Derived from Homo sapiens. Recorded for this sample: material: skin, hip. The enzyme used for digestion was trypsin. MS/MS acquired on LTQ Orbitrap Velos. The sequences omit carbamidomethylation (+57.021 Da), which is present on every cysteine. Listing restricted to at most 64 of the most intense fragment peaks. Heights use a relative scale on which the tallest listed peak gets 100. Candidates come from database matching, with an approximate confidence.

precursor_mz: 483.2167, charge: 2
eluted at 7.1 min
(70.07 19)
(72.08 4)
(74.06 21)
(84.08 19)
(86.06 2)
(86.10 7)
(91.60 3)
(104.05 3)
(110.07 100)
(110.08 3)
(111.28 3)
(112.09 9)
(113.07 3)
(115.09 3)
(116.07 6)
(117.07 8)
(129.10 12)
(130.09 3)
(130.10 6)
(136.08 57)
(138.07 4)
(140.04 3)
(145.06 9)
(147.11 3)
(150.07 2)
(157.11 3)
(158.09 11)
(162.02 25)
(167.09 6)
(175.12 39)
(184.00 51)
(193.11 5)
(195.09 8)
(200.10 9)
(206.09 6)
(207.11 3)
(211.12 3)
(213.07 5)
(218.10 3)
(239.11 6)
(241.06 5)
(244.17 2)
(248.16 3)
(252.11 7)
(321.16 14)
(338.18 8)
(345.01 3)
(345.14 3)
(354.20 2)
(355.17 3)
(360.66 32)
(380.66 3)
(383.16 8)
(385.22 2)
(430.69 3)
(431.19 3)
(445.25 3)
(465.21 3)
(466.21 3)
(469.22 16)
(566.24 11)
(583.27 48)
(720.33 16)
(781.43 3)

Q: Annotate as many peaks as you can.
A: imm(T) at 74.06, imm(M) at 104.05, imm(H) at 110.07, imm(R-NH3) at 112.09, a2 at 117.07, imm(Y) at 136.08, b2 at 145.06, y1-H2O at 157.11, y1-NH3 at 158.09, y1 at 175.12, TH-CO internal at 211.12, TH internal at 239.11, HN internal at 252.11, y2-NH3 at 321.16, y2 at 338.18, y5^2 at 360.66, y7-H2O^2 at 430.69, y7-H2O^2 13C at 431.19, y3 at 469.22, y4-NH3 at 566.24, y4 at 583.27, y5 at 720.33

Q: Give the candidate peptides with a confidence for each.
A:
1) SGTHNMYR (prob. 0.99)

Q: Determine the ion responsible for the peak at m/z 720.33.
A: m/z 720.33 is identified as y5, representing the last 5 residues (HNMYR), charge 1+.

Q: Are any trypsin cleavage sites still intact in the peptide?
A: None present.